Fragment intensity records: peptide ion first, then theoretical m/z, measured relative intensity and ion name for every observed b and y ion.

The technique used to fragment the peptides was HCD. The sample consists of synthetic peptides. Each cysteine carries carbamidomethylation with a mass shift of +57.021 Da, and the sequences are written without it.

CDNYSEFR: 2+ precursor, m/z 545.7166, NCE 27
538.262=100 = y_4,
815.368=80 = y_6,
276.065=54 = b_2,
701.325=53 = y_5,
322.187=43 = y_2,
390.108=40 = b_3,
451.230=27 = y_3,
930.395=27 = y_7,
175.119=14 = y_1,
553.171=14 = b_4,
408.188=1 = y_6 2+,
640.203=1 = b_5,
769.246=1 = b_6

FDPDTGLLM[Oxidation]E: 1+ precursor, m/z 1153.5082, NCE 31
746.336=100 = b_7,
295.096=92 = y_2,
891.413=74 = y_8,
408.180=63 = y_3,
859.420=48 = b_8,
633.251=40 = b_6,
679.333=18 = y_6,
1006.440=15 = y_9,
578.285=13 = y_5,
576.230=12 = b_5,
263.103=8 = b_2,
521.264=8 = y_4,
148.060=3 = y_1

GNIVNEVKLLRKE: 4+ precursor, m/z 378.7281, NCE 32
564.840=100 = y_9 2+,
658.425=73 = y_5,
786.520=46 = y_6,
545.341=42 = y_4,
443.298=40 = y_7 2+,
172.072=33 = b_2,
614.375=30 = y_10 2+,
393.763=27 = y_6 2+,
507.819=22 = y_8 2+,
885.588=19 = y_7,
432.257=17 = y_3,
329.716=11 = y_5 2+,
276.155=8 = y_2,
376.896=8 = y_9 3+,
409.919=8 = y_10 3+,
148.060=7 = y_1,
295.868=3 = y_7 3+,
1014.631=3 = y_8,
273.174=2 = y_4 2+,
285.156=2 = b_3

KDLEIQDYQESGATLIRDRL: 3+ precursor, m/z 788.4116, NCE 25
882.947=100 = y_15 2+,
939.489=100 = y_16 2+,
1118.066=100 = y_19 2+,
761.405=75 = y_13 2+,
1060.553=75 = y_18 2+,
818.918=50 = y_14 2+,
1004.011=50 = y_17 2+,
244.129=25 = b_2,
288.203=25 = y_2,
599.340=25 = b_5

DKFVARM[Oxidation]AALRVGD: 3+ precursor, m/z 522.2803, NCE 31
661.356=100 = y_12 2+,
587.822=43 = y_11 2+,
538.287=17 = y_10 2+,
630.357=16 = y_6,
244.129=11 = b_2,
391.198=7 = b_3,
559.320=3 = y_5,
490.266=2 = b_4,
502.769=2 = y_9 2+,
701.394=2 = y_7

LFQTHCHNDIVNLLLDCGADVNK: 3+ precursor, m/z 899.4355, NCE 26
796.886=100 = b_13 2+,
740.344=96 = b_12 2+,
577.246=65 = b_9 2+,
991.451=63 = y_9,
878.367=50 = y_8,
633.788=44 = b_10 2+,
1104.535=42 = y_10,
853.428=33 = b_14 2+,
683.322=30 = b_11 2+,
1331.662=23 = y_12,
763.340=19 = y_7,
261.156=14 = y_2,
603.310=13 = y_6,
1217.620=12 = y_11,
1218.573=11 = y_21 2+,
909.970=10 = b_15 2+,
967.483=9 = b_16 2+,
475.251=8 = y_4,
1430.731=8 = y_13,
1365.637=7 = b_11,
1266.568=6 = b_10,
360.224=4 = y_3,
147.113=3 = y_1,
1153.484=3 = b_9,
1154.544=3 = y_20 2+,
1169.041=3 = b_20 2+,
389.218=2 = b_3,
519.732=2 = b_8 2+,
1104.020=2 = y_19 2+

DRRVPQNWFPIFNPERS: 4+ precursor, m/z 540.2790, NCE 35
600.307=100 = b_9 2+,
488.246=56 = y_4,
705.375=47 = b_11 2+,
526.773=28 = b_8 2+,
602.289=25 = y_5,
749.358=25 = y_6,
244.627=17 = y_4 2+,
648.833=11 = b_10 2+,
778.910=9 = b_12 2+,
433.733=7 = b_7 2+,
262.151=4 = y_2,
835.931=4 = b_13 2+,
351.518=3 = b_8 3+,
106.050=2 = y_1,
301.648=2 = y_5 2+,
480.251=2 = y_8 2+,
862.442=2 = y_7,
959.495=2 = y_8

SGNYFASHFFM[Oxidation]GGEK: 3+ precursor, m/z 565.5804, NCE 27
637.287=100 = y_11 2+,
563.753=63 = y_10 2+,
718.819=61 = y_12 2+,
775.840=38 = y_13 2+,
145.061=29 = b_2,
259.104=28 = b_3,
528.234=22 = y_9 2+,
804.351=22 = y_14 2+,
484.718=14 = y_8 2+,
831.371=10 = y_7,
506.220=9 = b_9 2+,
684.302=9 = y_6,
422.167=7 = b_4,
147.113=4 = y_1,
390.198=4 = y_4,
537.234=4 = y_5,
968.429=4 = y_8,
1055.462=4 = y_9,
1126.499=3 = y_10,
569.235=2 = b_5,
416.189=1 = y_7 2+

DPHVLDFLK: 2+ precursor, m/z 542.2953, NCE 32
436.255=100 = y_7 2+,
484.782=88 = y_8 2+,
147.113=35 = y_1,
734.445=35 = y_6,
635.376=24 = y_5,
871.504=17 = y_7,
407.265=16 = y_3,
260.197=12 = y_2,
562.298=11 = b_5,
350.146=7 = b_3,
824.394=7 = b_7,
449.214=4 = b_4,
522.292=4 = y_4,
677.325=4 = b_6,
213.087=3 = b_2

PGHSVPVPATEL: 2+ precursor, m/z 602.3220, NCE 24
530.282=100 = y_5,
674.362=90 = b_7,
536.775=44 = b_11 2+,
478.241=42 = b_5,
726.403=27 = y_7,
842.452=20 = b_9,
472.253=18 = b_10 2+,
943.500=16 = b_10,
362.192=14 = y_3,
132.102=10 = y_1,
421.730=10 = b_9 2+,
261.145=8 = y_2,
1072.542=8 = b_11,
386.211=5 = b_8 2+,
292.140=4 = b_3,
379.172=4 = b_4,
575.294=3 = b_6,
771.415=3 = b_8,
433.229=2 = y_4,
629.350=2 = y_6,
337.685=1 = b_7 2+,
825.472=1 = y_8

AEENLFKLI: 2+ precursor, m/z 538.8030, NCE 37
201.087=100 = b_2,
373.281=44 = y_3,
132.102=31 = y_1,
245.186=24 = y_2,
520.349=19 = y_4,
557.257=16 = b_5,
330.130=12 = b_3,
444.173=11 = b_4,
945.504=6 = b_8,
704.325=5 = b_6,
747.476=5 = y_6,
633.433=4 = y_5,
876.519=4 = y_7

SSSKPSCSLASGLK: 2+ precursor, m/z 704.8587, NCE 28
1019.519=100 = y_10,
574.311=10 = y_11 2+,
617.827=10 = y_12 2+,
510.263=6 = y_10 2+,
922.466=5 = y_9,
147.113=4 = y_1,
390.198=4 = b_4,
404.250=4 = y_4,
475.287=4 = y_5,
661.343=4 = y_13 2+,
317.218=3 = y_3,
487.251=2 = b_5,
675.404=2 = y_7,
835.434=2 = y_8,
1005.467=2 = b_10,
1149.521=2 = b_12,
1234.646=2 = y_12,
1262.604=2 = b_13,
175.071=1 = b_2,
260.197=1 = y_2,
934.430=1 = b_9,
1147.614=1 = y_11